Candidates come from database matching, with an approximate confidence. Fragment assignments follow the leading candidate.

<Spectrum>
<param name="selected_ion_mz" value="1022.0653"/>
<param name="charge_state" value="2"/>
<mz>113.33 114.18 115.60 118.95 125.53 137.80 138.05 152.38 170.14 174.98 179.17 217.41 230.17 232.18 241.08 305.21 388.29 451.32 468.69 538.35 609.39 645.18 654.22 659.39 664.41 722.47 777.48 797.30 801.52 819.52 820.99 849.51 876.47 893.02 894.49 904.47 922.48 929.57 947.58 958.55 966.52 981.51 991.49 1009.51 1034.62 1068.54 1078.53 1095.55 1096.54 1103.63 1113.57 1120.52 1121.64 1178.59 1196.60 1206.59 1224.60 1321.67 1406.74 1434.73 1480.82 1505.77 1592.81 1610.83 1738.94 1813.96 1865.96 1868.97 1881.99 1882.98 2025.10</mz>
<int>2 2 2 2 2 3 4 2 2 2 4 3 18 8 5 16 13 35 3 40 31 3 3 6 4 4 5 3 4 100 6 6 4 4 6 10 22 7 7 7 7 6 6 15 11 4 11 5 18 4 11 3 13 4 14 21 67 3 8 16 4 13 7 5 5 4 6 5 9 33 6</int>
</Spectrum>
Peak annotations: 241.08 (b2-H2O), 305.21 (whole tag), 451.32 (y1), 538.35 (y2), 609.39 (y3), 722.47 (y4), 777.48 (y9(2+)), 801.52 (y5-H2O), 819.52 (y5), 820.99 (y10(2+)), 849.51 (y11(2+)), 893.02 (y12(2+)), 894.49 (a6), 904.47 (b6-H2O), 922.48 (b6), 929.57 (y6-H2O), 947.58 (y6), 981.51 (a7), 991.49 (b7-H2O), 1009.51 (b7), 1034.62 (y7), 1068.54 (a8), 1078.53 (b8-H2O), 1096.54 (b8), 1103.63 (y8-H2O), 1121.64 (y8), 1196.60 (a9), 1206.59 (b9-H2O), 1224.60 (b9), 1321.67 (b10), 1406.74 (a11), 1434.73 (b11), 1505.77 (b12), 1592.81 (b13)
Candidate: [+42.0106]-SESGSK[+304.2071]SSQPLASK[+304.2071]
ID confidence: 99%
Alternative assignments: none in contention
PTMs: acetylation on the N-terminus, a TMTpro tag on K6 and a TMTpro tag on K14; Chemical formula: C74[13C]14H149N19[15N]4O31; Calculated mass: 2042.1141 Da; Explained intensity: 72%; Bonds covered: 12 of 13; Precursor neutral mass: 2042.116 Da; Order not shown by the fragments: S1-E2

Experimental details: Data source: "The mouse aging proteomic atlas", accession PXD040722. organism=Mus musculus. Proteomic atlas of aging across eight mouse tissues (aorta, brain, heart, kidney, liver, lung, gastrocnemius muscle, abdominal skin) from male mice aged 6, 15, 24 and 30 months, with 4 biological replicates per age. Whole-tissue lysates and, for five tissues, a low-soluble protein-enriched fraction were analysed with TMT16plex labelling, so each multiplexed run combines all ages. Conditions of this sample: strain: C57BL/6J; genotype: wild type; mixed in run: ages 6, 15, 24 and 30 months. The sample was digested using trypsin. The instrument used was Orbitrap Fusion Lumos.